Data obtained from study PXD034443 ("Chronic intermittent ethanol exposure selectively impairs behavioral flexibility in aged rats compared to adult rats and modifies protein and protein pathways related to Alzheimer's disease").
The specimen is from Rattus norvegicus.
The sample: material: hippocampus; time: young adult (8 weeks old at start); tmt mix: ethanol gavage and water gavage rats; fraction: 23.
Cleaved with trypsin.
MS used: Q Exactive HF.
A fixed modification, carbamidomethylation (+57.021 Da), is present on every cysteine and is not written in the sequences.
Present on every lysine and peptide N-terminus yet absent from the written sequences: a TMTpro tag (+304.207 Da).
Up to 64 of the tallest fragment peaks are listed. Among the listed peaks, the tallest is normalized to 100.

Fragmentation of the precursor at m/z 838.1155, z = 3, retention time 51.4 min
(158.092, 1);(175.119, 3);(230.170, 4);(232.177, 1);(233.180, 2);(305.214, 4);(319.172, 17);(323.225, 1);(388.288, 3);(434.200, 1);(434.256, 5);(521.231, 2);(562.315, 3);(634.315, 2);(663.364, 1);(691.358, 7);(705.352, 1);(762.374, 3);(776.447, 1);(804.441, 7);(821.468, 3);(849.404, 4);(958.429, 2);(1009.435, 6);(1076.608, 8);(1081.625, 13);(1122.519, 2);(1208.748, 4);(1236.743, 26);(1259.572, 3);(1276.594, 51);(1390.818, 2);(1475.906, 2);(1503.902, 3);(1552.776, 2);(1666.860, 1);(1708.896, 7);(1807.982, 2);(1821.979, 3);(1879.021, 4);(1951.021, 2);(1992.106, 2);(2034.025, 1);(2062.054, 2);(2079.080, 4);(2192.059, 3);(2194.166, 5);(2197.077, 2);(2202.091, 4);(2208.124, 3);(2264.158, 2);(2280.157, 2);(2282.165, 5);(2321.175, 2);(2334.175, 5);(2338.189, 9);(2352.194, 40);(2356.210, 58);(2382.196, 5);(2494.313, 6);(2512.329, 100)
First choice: EQELKPGLCSGALSDSGR
Posterior probability: 99%
Protein: Leucine zipper putative tumor suppressor 1 (Lzts1, Q8CFC9)
Location: 159-176
Order not fixed by the main ion series: P6-G7, S16-G17
Fragment annotation: 158.09 y1-NH3 | 175.12 y1 | 305.21 intact tag | 319.17 y3 | 434.20 y4 | 434.26 b1 | 521.23 y5 | 562.32 b2 | 634.32 y6 | 663.36 a3 | 691.36 b3 | 705.35 y7 | 762.37 y8 | 776.45 a4 | 804.44 b4 | 849.40 y9 | 1009.44 y10 | 1122.52 y11 | 1208.75 a5 | 1236.74 b5 | 1259.57 y13-NH3 | 1276.59 y13 | 1390.82 b7 | 1475.91 a8 | 1503.90 b8 | 1708.90 y14 | 1807.98 b11 | 1821.98 y15 | 1879.02 b12 | 1951.02 y16 | 1992.11 b13 | 2062.05 y17-NH3 | 2079.08 y17 | 2194.17 b15 | 2264.16 b16-NH3 | 2321.18 b17-NH3 | 2512.33 prec